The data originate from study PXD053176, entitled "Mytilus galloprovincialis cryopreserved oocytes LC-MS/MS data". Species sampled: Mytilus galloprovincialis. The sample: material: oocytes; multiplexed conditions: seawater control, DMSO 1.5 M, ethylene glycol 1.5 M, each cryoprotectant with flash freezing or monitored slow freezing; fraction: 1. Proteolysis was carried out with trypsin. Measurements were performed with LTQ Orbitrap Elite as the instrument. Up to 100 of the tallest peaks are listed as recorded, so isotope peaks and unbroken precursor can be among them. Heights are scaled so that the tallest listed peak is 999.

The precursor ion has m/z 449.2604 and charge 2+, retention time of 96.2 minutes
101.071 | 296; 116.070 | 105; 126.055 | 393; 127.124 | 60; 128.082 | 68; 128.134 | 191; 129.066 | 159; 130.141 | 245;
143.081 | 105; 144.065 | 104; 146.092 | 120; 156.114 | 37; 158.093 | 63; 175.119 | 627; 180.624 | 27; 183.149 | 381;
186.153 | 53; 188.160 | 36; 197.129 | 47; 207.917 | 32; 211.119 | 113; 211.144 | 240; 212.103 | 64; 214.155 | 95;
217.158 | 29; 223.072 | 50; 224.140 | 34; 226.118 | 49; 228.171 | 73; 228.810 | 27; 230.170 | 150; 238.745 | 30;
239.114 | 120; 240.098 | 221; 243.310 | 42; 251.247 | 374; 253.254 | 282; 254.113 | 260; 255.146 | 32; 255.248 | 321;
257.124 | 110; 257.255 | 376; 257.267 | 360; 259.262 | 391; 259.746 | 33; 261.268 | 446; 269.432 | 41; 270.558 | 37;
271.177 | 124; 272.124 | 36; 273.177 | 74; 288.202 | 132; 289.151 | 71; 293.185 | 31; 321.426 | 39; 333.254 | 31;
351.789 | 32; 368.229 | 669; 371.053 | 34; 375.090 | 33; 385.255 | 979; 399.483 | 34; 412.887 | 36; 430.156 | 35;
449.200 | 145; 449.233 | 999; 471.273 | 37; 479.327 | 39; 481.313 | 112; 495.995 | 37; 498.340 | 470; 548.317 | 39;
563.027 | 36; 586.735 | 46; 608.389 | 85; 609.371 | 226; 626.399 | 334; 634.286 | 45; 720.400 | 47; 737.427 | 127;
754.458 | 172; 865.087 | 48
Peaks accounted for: {"175.119": "y(1) +R", "288.202": "y(2) +I", "385.255": "y(3) +P", "498.340": "y(4) +L", "626.399": "y(5) +Q", "754.458": "y(6) +Q", "144.065": "b(1) +(+42.01)-T", "272.124": "b(2) +Q", "158.093": "y(1)-NH3", "271.177": "y(2)-NH3", "368.229": "y(3)-NH3", "481.313": "y(4)-NH3", "609.371": "y(5)-NH3", "737.427": "y(6)-NH3", "254.113": "b(2)-H2O", "116.070": "a(1)", "183.149": "int(LP-CO)", "211.144": "int(LP)", "257.124": "int(QQ)", "101.071": "imm Q", "127.124": "tag reporter", "128.134": "tag reporter", "130.141": "tag reporter"}
Call: (+42.01)-TQQLPIR - 99%
Theoretical neutral mass: 896.5080 Da
Intensity explained: 47%
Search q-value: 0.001